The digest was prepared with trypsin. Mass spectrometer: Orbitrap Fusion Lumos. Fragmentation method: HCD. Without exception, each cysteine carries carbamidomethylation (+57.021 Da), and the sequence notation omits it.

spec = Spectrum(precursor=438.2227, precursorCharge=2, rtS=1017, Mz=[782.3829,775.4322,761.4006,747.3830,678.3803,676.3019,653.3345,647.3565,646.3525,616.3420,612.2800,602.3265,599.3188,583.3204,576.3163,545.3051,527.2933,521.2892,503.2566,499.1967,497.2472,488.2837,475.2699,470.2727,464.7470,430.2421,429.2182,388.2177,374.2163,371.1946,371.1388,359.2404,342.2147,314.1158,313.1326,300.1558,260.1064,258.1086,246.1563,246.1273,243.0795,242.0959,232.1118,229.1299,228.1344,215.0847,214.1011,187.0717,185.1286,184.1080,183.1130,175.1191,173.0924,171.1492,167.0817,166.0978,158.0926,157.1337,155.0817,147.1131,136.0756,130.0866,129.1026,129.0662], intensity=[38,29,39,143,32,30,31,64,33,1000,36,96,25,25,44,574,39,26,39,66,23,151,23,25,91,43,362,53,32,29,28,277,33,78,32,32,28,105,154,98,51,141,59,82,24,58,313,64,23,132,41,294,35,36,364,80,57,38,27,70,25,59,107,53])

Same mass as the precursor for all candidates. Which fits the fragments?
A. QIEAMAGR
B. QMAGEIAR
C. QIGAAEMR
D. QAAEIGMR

QMAGEIAR, candidate B.

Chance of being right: 99%
Peak labels: 175.1191 y1; 246.1563 y2; 359.2404 y3; 488.2837 y4; 545.3051 y5; 616.3420 y6; 747.3830 y7; 260.1064 b2; 158.0926 y1-NH3; 229.1299 y2-NH3; 342.2147 y3-NH3; 470.2727 y4-H2O; 527.2933 y5-H2O; 599.3188 y6-NH3; 242.0959 b2-H2O; 243.0795 b2-NH3; 313.1326 b3-H2O; 314.1158 b3-NH3; 371.1388 b4-NH3; 499.1967 b5-H2O; 612.2800 b6-H2O; 232.1118 a2; 429.2182 prec-H2O 2+; 129.0662 internal AG; 157.1337 internal IA-CO; 185.1286 internal IA; 187.0717 internal GE; 258.1086 internal AGE; 300.1558 internal GEI; 371.1946 internal AGEI